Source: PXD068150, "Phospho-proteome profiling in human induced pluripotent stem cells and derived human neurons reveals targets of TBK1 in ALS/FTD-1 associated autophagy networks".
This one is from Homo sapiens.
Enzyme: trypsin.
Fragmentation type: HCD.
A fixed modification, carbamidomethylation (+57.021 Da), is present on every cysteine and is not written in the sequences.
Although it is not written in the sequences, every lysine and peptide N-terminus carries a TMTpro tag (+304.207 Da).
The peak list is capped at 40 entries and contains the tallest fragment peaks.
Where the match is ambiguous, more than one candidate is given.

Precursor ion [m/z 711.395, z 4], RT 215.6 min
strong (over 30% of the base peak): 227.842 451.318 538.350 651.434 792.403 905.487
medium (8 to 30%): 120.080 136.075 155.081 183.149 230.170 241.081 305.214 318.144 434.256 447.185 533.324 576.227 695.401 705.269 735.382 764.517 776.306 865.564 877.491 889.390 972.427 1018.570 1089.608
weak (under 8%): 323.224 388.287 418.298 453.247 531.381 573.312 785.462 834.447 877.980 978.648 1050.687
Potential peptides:
#1 EVSDGIIAPGYEEEALTILSK (confidence 99%)
PTMs: only the fixed ones; Formula: C115[13C]14H210N24[15N]4O42; Calculated monoisotopic mass: 2841.5509 Da; Explained intensity: 73%; Bonds covered: 13 of 20
Ion assignments: y1 +K (451.32), y2 +S (538.35), y3 +L (651.43), y4 +I (764.52), y5 +T (865.56), y6 +L (978.65), b1 +E (434.26), b2 +V (533.32), b4 +SD (735.38), b5 +G (792.40), b6 +I (905.49), b7 +I (1018.57), b8 +A (1089.61), a6 (877.49), int. PG (155.08), int. PGY (318.14), int. PGYE (447.19), int. PGYEE (576.23), int. PGYEEE (705.27), immonium Y (136.08), tag ion (305.21)